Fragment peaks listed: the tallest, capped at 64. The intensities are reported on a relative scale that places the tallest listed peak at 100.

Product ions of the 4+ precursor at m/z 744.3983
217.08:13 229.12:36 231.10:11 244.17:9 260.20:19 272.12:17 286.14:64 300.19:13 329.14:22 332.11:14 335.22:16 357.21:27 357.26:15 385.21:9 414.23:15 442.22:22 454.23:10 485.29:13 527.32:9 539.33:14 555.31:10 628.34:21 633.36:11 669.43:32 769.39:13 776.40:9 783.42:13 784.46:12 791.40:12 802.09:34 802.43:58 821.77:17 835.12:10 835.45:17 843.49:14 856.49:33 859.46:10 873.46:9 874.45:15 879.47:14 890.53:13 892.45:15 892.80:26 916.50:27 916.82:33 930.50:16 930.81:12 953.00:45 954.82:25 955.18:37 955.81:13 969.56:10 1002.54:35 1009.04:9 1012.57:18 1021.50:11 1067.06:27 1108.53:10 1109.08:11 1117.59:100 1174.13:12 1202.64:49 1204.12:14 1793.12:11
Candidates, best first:
- SVLGDVGITEVFSDRADLSGITKEQPLK | 90%
Molecular formula: C130H216N34O45
Precursor error: -0.6 ppm
Intensity explained: 50%
Backbone bonds with an ion: 13 of 27
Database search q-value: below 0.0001
Protein: Alpha-1-antiproteinase (SERPINA1, P34955)
Protein's organism: Bos taurus
Residues whose order the peaks leave open: S1-L3, S13-I21, T22-Q25, L27-K28
Peak identities:
| m/z | ion |
|---|---|
| 260.20 | y2 |
| 843.49 | y7 |
| 879.47 | y16 2+ |
| 953.00 | y17 2+ |
| 1002.54 | y18 2+ |
| 1067.06 | y19 2+ |
| 1117.59 | y20 2+ |
| 1174.13 | y21 2+ |
| 1202.64 | y22 2+ |
| 802.09 | y22 3+ |
| 835.12 | y23 3+ |
| 892.45 | y25 3+ |
| 300.19 | b3 |
| 357.21 | b4 |
| 628.34 | b7 |
| 873.46 | b25 3+ |
| 1109.08 | y20-NH3 2+ |
| 454.23 | b5-H2O |
| 272.12 | internal GDV |
| 286.14 | internal LGD |
| 329.14 | internal GDVG |
| 385.21 | internal VLGD |
| 802.43 | y22 3+ M+1 |
| 835.45 | y23 3+ M+1 |

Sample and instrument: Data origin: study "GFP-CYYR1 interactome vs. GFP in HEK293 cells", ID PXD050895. Biological source: Homo sapiens. Sample details: strain: HEK293; material: cell lysate; extract: GFP-Trap affinity pull-down. Peptides were generated by digestion with trypsin. Mass spectrometer Q Exactive HF-X, fragmentation HCD.